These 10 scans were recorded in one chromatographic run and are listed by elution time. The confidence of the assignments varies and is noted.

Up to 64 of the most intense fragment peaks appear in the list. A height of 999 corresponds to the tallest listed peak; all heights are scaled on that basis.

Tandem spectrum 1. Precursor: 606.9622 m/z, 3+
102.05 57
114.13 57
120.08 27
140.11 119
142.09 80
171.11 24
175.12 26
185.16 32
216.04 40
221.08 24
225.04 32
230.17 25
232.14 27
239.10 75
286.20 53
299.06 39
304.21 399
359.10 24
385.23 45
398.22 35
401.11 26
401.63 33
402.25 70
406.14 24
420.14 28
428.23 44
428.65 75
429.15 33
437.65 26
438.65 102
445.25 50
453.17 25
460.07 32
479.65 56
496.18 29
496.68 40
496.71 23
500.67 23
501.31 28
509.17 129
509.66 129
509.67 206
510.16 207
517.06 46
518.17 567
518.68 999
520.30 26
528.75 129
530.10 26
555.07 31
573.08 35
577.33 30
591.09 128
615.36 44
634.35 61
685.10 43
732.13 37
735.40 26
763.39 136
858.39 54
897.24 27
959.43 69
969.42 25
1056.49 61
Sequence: [TMTpro]-SQGGEPTY[Phospho]NVAVGR
Estimated probability: 0.90
Elemental formula: C68[13C]7H121N20[15N]2O28P
Backbone bonds with an ion: 11 of 13
Species: Homo sapiens
Order taken from the database: S1-Q2, A11-V12
Peak identities:
y1 +R	175.12
y2 +G	232.14
y4 +AV	402.25
y5 +V	501.31
y6 +N	615.36
y7 +Y[Phospho]	858.39
y8 +T	959.43
y9 +P	1056.49
y9 2+	528.75
b2 +[TMTpro]-SQ	520.30
b3 +G	577.33
b4 +G	634.35
b5 +E	763.39
a5	735.40
immonium E	102.05
immonium Y(ph)	216.04

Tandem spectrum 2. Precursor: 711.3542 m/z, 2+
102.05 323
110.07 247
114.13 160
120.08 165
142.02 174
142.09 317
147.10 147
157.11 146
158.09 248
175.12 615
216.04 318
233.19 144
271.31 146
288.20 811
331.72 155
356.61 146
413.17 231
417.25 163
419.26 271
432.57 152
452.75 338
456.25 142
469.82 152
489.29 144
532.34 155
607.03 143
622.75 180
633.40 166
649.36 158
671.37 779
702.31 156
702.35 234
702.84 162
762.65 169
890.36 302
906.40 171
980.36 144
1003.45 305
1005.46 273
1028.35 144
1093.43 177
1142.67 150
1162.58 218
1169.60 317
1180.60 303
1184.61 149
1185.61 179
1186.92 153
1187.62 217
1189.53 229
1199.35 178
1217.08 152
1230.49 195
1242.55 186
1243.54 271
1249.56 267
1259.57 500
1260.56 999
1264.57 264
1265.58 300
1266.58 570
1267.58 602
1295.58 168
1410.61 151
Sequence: [TMTpro]-NITY[Phospho]EELR
Estimated probability: 0.99
Elemental formula: C53[13C]7H98N13[15N]2O22P
Backbone bonds with an ion: 5 of 7
Species: Homo sapiens
Order taken from the database: T3-E5
Peak identities:
y1 +R	175.12
y2 +L	288.20
y3 +E	417.25
y6 +TY[Phospho]E	890.36
y7 +I	1003.45
b1 +[TMTpro]-N	419.26
b2 +I	532.34
b5 +TY[Phospho]E	1005.46
y1-H2O	157.11
y1-NH3	158.09
precursor-H2O 2+	702.35
precursor-NH3 2+	702.84
immonium E	102.05
immonium Y(ph)	216.04

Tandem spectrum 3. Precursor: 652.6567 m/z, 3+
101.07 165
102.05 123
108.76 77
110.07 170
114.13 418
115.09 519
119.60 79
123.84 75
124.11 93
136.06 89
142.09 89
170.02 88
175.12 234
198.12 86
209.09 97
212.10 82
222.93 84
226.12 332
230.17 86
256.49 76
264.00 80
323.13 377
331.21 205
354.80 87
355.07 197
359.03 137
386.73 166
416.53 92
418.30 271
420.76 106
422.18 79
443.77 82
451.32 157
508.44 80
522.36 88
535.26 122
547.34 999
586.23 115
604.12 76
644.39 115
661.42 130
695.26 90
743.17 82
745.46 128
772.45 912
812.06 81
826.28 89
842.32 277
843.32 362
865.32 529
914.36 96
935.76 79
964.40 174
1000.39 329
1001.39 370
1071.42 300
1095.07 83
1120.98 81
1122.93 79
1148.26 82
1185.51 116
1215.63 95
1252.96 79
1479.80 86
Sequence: [TMTpro]-LEPQIASASEY[Phospho]AHR
Estimated probability: 0.99
Elemental formula: C76[13C]7H132N21[15N]2O29P
Backbone bonds with an ion: 8 of 13
Species: Homo sapiens
Order taken from the database: S7-A8, S9-H13
Peak identities:
y1 +R	175.12
y6	842.32
y8 +SA	1000.39
y9 +A	1071.42
b1 +[TMTpro]-L	418.30
b2 +E	547.34
b3 +P	644.39
b4 +Q	772.45
immonium Q	101.07
immonium E	102.05
immonium H	110.07
y8 isotope	1001.39

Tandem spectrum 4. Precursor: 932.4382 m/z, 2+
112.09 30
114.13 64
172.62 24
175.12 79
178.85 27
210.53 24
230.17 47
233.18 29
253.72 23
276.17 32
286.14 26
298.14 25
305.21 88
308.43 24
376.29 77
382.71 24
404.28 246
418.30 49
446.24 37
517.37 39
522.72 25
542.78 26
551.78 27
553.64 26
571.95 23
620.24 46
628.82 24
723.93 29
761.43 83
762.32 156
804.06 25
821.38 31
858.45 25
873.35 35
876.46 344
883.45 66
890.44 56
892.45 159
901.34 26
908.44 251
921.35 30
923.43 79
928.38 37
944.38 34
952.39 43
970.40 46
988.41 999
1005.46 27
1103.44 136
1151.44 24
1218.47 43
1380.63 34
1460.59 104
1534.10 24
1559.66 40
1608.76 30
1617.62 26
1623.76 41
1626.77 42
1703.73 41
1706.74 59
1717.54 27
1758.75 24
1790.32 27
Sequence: [TMTpro]-VLEDDPEAAY[Phospho]TTR
Estimated probability: 0.98
Elemental formula: C71[13C]7H124N17[15N]2O31P
Backbone bonds with an ion: 9 of 12
Order taken from the database: P6-E7, Y10-T11
Peak identities:
y1 +R	175.12
y2 +T	276.17
y4 +Y[Phospho]T	620.24
y6 +AA	762.32
y8 +PE	988.41
y9 +D	1103.44
y10 +D	1218.47
y12 +LE	1460.59
b1 +[TMTpro]-V	404.28
b2 +L	517.37
b4 +ED	761.43
b5 +D	876.46
y7-H2O	873.35
y8-H2O	970.40
b5-H2O	858.45
a1	376.29
precursor-H3PO4 2+	883.45
precursor-H2O 2+	923.43
int. PEA	298.14
immonium R-NH3	112.09
whole tag	305.21

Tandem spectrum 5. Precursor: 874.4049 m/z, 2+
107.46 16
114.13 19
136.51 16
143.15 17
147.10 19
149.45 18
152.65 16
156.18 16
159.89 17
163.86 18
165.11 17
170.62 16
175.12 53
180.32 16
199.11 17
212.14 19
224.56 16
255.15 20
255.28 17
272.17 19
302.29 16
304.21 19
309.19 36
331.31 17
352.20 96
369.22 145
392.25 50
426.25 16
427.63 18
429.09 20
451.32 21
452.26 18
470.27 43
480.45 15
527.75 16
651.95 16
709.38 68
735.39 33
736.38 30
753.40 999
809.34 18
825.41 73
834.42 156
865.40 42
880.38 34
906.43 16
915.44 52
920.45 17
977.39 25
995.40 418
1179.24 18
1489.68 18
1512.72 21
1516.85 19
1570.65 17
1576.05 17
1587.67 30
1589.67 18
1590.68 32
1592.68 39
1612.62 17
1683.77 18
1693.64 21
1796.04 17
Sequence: [TMTpro]-SSSY[Phospho]ADPWTPPR
Estimated probability: 0.99
Elemental formula: C69[13C]7H112N17[15N]2O26P
Backbone bonds with an ion: 8 of 11
Species: Homo sapiens
Order taken from the database: S2-Y4, P7-W8
Peak identities:
y1 +R	175.12
y2 +P	272.17
y3 +P	369.22
y4 +T	470.27
y6 +PW	753.40
b1 +[TMTpro]-S	392.25
b4 +SSY[Phospho]	809.34
b5 +A	880.38
b6 +D	995.40
y2-NH3	255.15
y3-NH3	352.20
y4-H2O	452.26
y6-H2O	735.39
y6-NH3	736.38
b6-H2O	977.39
precursor-H3PO4 2+	825.41
precursor-H2O 2+	865.40
int. TP	199.11

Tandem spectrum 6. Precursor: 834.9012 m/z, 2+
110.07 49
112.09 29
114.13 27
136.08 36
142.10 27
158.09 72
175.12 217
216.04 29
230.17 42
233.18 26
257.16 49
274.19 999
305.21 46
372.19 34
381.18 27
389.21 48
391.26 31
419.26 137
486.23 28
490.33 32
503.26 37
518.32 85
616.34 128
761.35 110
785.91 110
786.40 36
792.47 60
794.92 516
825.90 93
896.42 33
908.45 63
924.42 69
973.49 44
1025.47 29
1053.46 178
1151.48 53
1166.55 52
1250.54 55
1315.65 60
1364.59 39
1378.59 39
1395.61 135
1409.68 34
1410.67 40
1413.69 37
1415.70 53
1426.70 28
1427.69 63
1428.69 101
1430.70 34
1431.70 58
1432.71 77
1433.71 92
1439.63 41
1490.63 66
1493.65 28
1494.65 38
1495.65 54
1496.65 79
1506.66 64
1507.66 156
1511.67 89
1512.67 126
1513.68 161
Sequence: [TMTpro]-NVY[Phospho]YELNDVR
Estimated probability: 0.99
Elemental formula: C65[13C]7H111N16[15N]2O25P
Backbone bonds with an ion: 9 of 9
Species: Homo sapiens
Order taken from the database: none
Peak identities:
y1 +R	175.12
y2 +V	274.19
y3 +D	389.21
y4 +N	503.26
y5 +L	616.34
y7 +YE	908.45
y8 +Y[Phospho]	1151.48
y9 +V	1250.54
b1 +[TMTpro]-N	419.26
b2 +V	518.32
b3 +Y[Phospho]	761.35
b4 +Y	924.42
b5 +E	1053.46
b6 +L	1166.55
b8 +ND	1395.61
y1-NH3	158.09
y2-NH3	257.16
y3-NH3	372.19
y4-NH3	486.23
b8-NH3	1378.59
a1	391.26
a2	490.33
a4	896.42
a5	1025.47
precursor-H3PO4 2+	785.91
precursor-H2O 2+	825.90
immonium R-NH3	112.09
immonium Y	136.08
immonium Y(ph)	216.04
whole tag	305.21

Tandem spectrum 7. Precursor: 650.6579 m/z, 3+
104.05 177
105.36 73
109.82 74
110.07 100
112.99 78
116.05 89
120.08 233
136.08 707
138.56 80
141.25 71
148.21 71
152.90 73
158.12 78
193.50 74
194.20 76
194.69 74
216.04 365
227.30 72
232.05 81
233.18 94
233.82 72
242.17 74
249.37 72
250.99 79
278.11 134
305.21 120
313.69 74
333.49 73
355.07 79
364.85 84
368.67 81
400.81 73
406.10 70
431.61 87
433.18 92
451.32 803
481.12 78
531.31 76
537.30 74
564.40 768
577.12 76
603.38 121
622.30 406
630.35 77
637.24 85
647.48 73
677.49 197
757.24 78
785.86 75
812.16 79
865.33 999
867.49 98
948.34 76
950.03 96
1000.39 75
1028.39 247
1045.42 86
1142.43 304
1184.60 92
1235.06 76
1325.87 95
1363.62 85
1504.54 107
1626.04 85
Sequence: [TMTpro]-DSDY[Phospho]YNMLLK[TMTpro]
Estimated probability: 0.99
Elemental formula: C72[13C]14H135N14[15N]4O28PS
Backbone bonds with an ion: 7 of 9
Species: Homo sapiens
Order taken from the database: D1-D3
Peak identities:
y1 +K[TMTpro]	451.32
y2 +L	564.40
y3 +L	677.49
b3 +[TMTpro]-DSD	622.30
b4 +Y[Phospho]	865.33
b5 +Y	1028.39
b6 +N	1142.43
a5	1000.39
int. YN	278.11
immonium M	104.05
immonium Y	136.08
immonium Y(ph)	216.04
whole tag	305.21

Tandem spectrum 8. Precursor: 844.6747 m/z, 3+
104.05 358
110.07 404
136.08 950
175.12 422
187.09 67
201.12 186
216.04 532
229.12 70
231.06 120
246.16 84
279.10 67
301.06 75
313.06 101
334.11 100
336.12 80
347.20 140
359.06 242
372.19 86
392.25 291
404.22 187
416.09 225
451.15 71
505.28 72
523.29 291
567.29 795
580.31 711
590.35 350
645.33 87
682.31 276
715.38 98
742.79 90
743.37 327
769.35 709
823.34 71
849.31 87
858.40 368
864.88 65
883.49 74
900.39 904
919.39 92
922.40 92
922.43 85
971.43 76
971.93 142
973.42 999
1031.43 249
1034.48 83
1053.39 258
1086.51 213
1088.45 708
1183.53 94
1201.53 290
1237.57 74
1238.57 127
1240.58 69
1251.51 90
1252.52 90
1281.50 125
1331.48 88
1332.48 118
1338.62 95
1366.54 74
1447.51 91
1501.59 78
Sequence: [TMTpro]-SMGYDDLDY[Phospho]GMMSDYGTAR
Estimated probability: 0.99
Elemental formula: C97[13C]7H156N23[15N]2O40PS3
Backbone bonds with an ion: 18 of 18
Species: Homo sapiens
Order taken from the database: none
Peak identities:
y1 +R	175.12
y2 +A	246.16
y3 +T	347.20
y4 +G	404.22
y5 +Y	567.29
y6 +D	682.31
y7 +S	769.35
y8 +M	900.39
y9 +M	1031.43
y10 +G	1088.45
y11 +Y[Phospho]	1331.48
b1 +[TMTpro]-S	392.25
b2 +M	523.29
b3 +G	580.31
b4 +Y	743.37
b5 +D	858.40
b6 +D	973.42
b7 +L	1086.51
b8 +D	1201.53
b10 +Y[Phospho]G	1501.59
b2-H2O	505.28
b8-H2O	1183.53
a4	715.38
int. DL-CO	201.12
int. DL	229.12
int. DD	231.06
int. YD	279.10
int. Y[Phospho]G	301.06
int. MSD	334.11
int. GYD	336.12
int. DY[Phospho]	359.06
int. DY[Phospho]G	416.09
int. GYDD	451.15
immonium M	104.05
immonium Y	136.08
immonium Y(ph)	216.04
y11 isotope	1332.48

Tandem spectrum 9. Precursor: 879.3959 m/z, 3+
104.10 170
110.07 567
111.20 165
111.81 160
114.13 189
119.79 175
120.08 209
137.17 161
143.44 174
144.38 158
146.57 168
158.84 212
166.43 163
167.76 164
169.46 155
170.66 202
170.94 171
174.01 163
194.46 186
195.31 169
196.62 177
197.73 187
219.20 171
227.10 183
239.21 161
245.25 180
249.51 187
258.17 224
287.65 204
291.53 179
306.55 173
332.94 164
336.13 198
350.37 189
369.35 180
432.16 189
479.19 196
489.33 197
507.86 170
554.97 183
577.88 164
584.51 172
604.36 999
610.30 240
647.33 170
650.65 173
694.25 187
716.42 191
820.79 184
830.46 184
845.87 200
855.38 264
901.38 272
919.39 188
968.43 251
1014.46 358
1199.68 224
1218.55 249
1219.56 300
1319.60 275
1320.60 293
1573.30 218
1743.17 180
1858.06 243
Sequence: [TMTpro]-IADPEHDHTGFLTEY[Phospho]VAT[Phospho]R
Estimated probability: 0.45
Competing matches: [TMTpro]-IADPEHDHTGFLT[Phospho]EY[Phospho]VATR [0.40]
Same sequence; the site is what is uncertain.
Species: Homo sapiens
Peak identities for the leading candidate:
b2 +[TMTpro]-IA	489.33
b3 +D	604.36
b5 +PE	830.46
b8 2+ +HDH	610.30
y7-H3PO4	901.38
y8-H3PO4	1014.46
y10-H3PO4	1218.55
y11-H3PO4	1319.60
y15-H3PO4 2+	919.39
int. DPEH	479.19
immonium H	110.07
immonium F	120.08
y10-H3PO4 isotope	1219.56
y11-H3PO4 isotope	1320.60

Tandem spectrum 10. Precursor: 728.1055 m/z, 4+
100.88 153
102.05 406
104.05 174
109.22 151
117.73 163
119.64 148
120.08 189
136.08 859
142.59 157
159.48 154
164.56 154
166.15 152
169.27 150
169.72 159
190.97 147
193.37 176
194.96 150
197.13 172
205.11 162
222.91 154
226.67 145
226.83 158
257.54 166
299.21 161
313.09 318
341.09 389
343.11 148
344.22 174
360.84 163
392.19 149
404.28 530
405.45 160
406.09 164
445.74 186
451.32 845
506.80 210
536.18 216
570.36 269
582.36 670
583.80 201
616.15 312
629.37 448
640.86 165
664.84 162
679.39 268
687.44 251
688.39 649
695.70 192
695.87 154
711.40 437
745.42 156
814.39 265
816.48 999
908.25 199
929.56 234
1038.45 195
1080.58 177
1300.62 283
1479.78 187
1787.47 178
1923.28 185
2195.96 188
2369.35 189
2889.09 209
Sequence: [TMTpro]-VPSVELTNLYPYC[Carbamidomethyl]DY[Phospho]EMK[TMTpro]
Estimated probability: 0.35
Competing matches: [TMTpro]-VPSVELTNLY[Phospho]PYC[Carbamidomethyl]DYEMK[TMTpro] [0.25]; [TMTpro]-VPSVELTNLYPY[Phospho]C[Carbamidomethyl]DYEMK[TMTpro] [0.25]
Same sequence; the site is what is uncertain.
Species: Homo sapiens
Peak identities for the leading candidate:
y1 +K[TMTpro]	451.32
y2 +M	582.36
y3 +E	711.40
b1 +[TMTpro]-V	404.28
b4 +PSV	687.44
b5 +E	816.48
b6 +L	929.56
b3-H2O	570.36
int. PYC[Carbamidomethyl]D	536.18
int. PYC[Carbamidomethyl]DY[Phospho]E	908.25
immonium E	102.05
immonium M	104.05
immonium Y	136.08

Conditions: Taxonomy: Homo sapiens. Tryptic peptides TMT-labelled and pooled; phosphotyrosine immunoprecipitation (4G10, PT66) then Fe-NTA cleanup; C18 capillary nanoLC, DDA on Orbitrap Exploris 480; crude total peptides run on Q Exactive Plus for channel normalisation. The sample: strain: SU.86.86; material: pancreatic cancer cells. Proteins were proteolysed with trypsin. Which instrument and fragmentation? Orbitrap Exploris 480 and HCD.